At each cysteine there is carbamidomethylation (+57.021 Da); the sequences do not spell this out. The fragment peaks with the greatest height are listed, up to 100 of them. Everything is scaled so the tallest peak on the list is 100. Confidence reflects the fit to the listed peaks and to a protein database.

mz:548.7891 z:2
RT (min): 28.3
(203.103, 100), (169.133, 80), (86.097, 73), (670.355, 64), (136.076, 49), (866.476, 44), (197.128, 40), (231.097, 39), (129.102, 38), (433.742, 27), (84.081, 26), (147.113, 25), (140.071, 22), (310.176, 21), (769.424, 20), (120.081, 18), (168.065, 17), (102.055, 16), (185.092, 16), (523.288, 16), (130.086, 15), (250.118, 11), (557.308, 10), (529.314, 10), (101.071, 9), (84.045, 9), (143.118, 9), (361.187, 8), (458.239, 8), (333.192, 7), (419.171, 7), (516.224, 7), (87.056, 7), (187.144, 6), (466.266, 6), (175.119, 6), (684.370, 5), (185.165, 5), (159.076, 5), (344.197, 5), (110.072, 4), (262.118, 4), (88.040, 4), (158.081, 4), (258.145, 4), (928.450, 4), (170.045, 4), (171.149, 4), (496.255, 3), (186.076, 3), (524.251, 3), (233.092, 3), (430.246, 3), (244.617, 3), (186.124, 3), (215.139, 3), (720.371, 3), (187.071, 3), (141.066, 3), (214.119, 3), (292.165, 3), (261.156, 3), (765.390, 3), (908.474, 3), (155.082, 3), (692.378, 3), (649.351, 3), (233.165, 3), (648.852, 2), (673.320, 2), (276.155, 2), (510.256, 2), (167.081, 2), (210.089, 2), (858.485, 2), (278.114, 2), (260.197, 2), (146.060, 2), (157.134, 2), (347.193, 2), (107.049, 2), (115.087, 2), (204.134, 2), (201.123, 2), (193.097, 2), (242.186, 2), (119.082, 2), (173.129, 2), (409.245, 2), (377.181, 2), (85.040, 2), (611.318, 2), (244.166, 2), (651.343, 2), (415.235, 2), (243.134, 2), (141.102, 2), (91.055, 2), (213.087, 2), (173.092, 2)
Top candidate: TEPVFGGVYK
Estimated confidence: almost certain
Chemical formula: C52H77N11O15
Monoisotopic mass: 1095.5601 Da
Share of listed intensity explained: 66%
Bond coverage: 8 of 9
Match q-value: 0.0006
Source protein: Nicotinate phosphoribosyltransferase (Cthe_1177, A3DEN0)
Location: 329-338
Species: Acetivibrio thermocellus
Residues whose order the peaks leave open: T1-E2
Peaks accounted for:
203.103,a2
169.133,int PV-CO
670.355,y6
136.076,Imm-Y
866.476,y8
197.128,int PV
231.097,b2
129.102,y1-H2O
433.742,y8++
84.081,Imm-K-NH3
147.113,y1
310.176,y2
769.424,y7
120.081,Imm-F
102.055,Imm-E
523.288,y5
130.086,y1-NH3
557.308,int PVFGGV
84.045,Imm-E-H2O
361.187,int VFGG
458.239,int PVFGG
466.266,y4
344.197,int PVF
262.118,int FGG
214.119,int GGV
292.165,y2-H2O
409.245,y3
377.181,int GGVY
213.087,b2-H2O

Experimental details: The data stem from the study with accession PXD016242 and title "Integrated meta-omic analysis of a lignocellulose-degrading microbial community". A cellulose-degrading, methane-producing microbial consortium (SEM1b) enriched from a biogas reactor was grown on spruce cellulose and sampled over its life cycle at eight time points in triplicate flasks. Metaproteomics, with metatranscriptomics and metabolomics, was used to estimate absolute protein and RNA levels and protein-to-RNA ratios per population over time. The sample: organism: SEM1b microbial consortium (Ruminiclostridium thermocellum, Coprothermobacter proteolyticus, Methanothermobacter thermautotrophicus and others); material: cells from culture; medium: spruce cellulose medium; time: 23 h. Enzyme: trypsin. Instrument: Q Exactive; fragmentation: HCD.